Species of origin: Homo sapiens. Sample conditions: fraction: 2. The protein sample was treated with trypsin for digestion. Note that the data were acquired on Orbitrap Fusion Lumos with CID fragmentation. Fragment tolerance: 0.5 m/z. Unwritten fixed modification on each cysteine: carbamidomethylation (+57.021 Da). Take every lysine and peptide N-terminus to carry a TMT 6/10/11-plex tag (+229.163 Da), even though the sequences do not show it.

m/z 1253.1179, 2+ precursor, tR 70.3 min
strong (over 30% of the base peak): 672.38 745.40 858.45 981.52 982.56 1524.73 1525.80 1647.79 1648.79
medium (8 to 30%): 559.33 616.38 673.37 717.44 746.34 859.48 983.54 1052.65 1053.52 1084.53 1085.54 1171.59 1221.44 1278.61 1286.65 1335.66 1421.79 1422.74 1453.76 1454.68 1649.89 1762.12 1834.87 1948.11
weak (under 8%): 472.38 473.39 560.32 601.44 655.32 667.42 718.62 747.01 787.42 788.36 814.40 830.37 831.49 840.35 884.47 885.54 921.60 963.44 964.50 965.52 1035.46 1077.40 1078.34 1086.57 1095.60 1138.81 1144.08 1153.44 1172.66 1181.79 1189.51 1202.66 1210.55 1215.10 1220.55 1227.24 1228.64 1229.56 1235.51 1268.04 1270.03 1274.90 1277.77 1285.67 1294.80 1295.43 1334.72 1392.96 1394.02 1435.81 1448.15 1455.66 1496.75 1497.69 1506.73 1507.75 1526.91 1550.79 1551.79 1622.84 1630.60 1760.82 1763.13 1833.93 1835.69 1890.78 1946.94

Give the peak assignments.
* 472.38 = y4
* 601.44 = y5
* 672.38 = y6
* 787.42 = y7
* 884.47 = y8
* 981.52 = y9
* 1052.65 = y10
* 1220.55 = y12
* 1277.77 = y13
* 1334.72 = y14
* 1421.79 = y15
* 1550.79 = y16
* 1647.79 = y17
* 1760.82 = y18
* 1946.94 = y20
* 559.33 = b3
* 616.38 = b4
* 745.40 = b5
* 858.45 = b6
* 1084.53 = b8
* 1171.59 = b9
* 1228.64 = b10
* 1285.67 = b11
* 1453.76 = b13
* 1524.73 = b14
* 1833.93 = b17
* 655.32 = y6-17
* 964.50 = y9-17
* 1035.46 = y10-17
* 1202.66 = y12-18
* 1210.55 = b10-18
* 1435.81 = b13-18
* 1506.73 = b14-18
* 1507.75 = b14-17
* 717.44 = a5
* 830.37 = a6
* 1496.75 = a14
* 560.32 = b3 13C
* 673.37 = y6 13C
* 746.34 = b5 13C
* 859.48 = b6 13C
* 885.54 = y8 13C
* 982.56 = y9 13C
* 1172.66 = b9 13C
* 1422.74 = y15 13C
* 1551.79 = y16 13C

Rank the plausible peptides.
EAEGELPESGGPAAPPDAELSPR - firm

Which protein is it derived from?
Beta/gamma crystallin domain-containing protein 1 (CRYBG1, Q9Y4K1), residues 192 to 214.

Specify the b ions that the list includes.
b3, b4, b5, b6, b8, b9, b10, b11, b13, b14 and b17.

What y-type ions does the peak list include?
y4, y5, y6, y7, y8, y9, y10, y12, y13, y14, y15, y16, y17, y18 and y20.

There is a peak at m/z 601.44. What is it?
m/z: 601.44 | Ion: y5 | Description: the last 5 residues (ELSPR), charge 1+